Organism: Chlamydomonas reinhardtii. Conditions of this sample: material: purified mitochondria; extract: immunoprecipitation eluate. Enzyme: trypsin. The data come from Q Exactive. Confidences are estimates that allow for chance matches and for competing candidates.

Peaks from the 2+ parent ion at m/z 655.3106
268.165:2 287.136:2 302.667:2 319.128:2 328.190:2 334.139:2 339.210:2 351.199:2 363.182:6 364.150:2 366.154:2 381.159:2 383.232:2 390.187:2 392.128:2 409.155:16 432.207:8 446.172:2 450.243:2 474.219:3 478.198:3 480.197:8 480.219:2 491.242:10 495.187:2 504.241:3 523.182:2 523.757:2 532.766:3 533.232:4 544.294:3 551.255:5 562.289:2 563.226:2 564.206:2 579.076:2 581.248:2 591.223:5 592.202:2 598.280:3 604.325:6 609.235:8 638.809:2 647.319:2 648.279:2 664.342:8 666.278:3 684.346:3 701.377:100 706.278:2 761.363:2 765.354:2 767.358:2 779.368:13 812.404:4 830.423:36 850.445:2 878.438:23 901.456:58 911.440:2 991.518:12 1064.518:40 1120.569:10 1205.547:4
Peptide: NMYAEPLGAGMR
Confidence in the match: confident
Close rivals: none close
Modified residues: none | Monoisotopic mass: 1308.5955 Da | Explained intensity: 69% | Backbone bonds with an ion: 8 of 11 | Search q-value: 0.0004 | Source protein: Pyruvate dehydrogenase E1 component subunit alpha (CHLRE_07g337650v5, A0A2K3DKC3) | Location: 367-378 | Protein's organism: Chlamydomonas reinhardtii | Residues the ladder does not order: G8-A9, G10-R12
Labelled peaks: {"internal-PLG": 268.165, "y6^2+": 302.667, "y3": 363.182, "internal-YAE": 364.150, "a3": 381.159, "b3-17": 392.128, "b3": 409.155, "y5-17": 474.219, "b4": 480.197, "y5": 491.242, "y10-18^2+": 523.757, "y10^2+": 532.766, "b5-18": 591.223, "b5-17": 592.202, "y11^2+": 598.280, "y6": 604.325, "b5": 609.235, "y7-17": 684.346, "y7": 701.377, "b6": 706.278, "y8-18": 812.404, "y8": 830.423, "y9": 901.456, "y10": 1064.518}